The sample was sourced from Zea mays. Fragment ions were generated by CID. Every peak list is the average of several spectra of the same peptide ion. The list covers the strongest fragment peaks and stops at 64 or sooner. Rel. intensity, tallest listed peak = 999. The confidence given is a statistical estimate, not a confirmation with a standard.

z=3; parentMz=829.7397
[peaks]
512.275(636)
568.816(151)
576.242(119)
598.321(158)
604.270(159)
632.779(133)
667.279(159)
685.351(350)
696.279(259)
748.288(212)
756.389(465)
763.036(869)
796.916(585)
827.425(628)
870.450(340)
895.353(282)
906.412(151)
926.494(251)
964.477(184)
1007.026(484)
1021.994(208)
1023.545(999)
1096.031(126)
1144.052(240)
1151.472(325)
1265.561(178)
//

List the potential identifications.
AEPFDGMFPLMDLPVAASSQVHK, probability 99%

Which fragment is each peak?
598.321 (y5), 685.351 (y6), 756.389 (y7), 827.425 (y8), 926.494 (y9), 1023.545 (y10), 512.275 (y10²⁺), 568.816 (y11²⁺), 796.916 (y15²⁺), 870.450 (y16²⁺), 964.477 (y18²⁺), 1021.994 (y19²⁺), 1144.052 (y21²⁺), 763.036 (y21³⁺), 748.288 (b7), 895.353 (b8)